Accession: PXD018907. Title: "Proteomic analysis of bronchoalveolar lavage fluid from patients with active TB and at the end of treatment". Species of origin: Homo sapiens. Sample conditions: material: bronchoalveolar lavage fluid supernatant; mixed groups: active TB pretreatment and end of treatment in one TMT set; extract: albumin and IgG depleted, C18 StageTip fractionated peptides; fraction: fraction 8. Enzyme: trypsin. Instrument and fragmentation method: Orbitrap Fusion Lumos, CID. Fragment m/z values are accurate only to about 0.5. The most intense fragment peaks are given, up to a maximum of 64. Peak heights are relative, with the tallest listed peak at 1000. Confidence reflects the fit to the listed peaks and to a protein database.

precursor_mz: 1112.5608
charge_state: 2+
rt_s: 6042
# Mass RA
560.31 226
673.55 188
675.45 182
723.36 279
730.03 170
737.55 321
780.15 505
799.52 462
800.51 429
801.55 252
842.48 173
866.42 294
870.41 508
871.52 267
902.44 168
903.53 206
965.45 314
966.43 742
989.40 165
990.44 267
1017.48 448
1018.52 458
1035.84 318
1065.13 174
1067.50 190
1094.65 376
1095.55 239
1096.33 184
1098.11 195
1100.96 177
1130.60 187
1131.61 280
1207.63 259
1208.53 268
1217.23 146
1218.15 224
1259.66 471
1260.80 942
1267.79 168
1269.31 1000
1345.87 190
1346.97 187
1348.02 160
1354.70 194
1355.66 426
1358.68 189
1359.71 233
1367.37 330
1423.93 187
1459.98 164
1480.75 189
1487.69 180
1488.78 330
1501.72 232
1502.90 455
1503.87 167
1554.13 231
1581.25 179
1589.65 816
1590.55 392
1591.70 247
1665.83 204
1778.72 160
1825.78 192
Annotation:
b3 560.31
b4 723.36
y4 737.55
a5 842.48
y5 866.42
b5 870.41
b5 iso1 871.52
y6 965.45
b6 1017.48
y7 1094.65
y7 iso1 1095.55
b7 1130.60
y8 1207.63
b8 1259.66
y9 1354.70
b9 1358.68
b10 1487.69
y10 1501.72
Peptide call: [+229.1629]-GIC[+57.0215]YFFIEVEC[+57.0215]SNK[+229.1629] (99%)
PTMs: a TMT 6/10/11-plex tag on the N-terminus, carbamidomethylation on C3, carbamidomethylation on C11 and a TMT 6/10/11-plex tag on K14; Elemental formula: C95[13C]8H156N20[15N]2O28S2; Theoretical neutral mass: 2223.1110 Da; Matched intensity: 27%; Bonds covered: 8 of 13; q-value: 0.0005; Protein: Cytosolic non-specific dipeptidase (CNDP2, Q96KP4); Position in protein: 212-225; Residues whose order the peaks leave open: G1-C3, C11-K14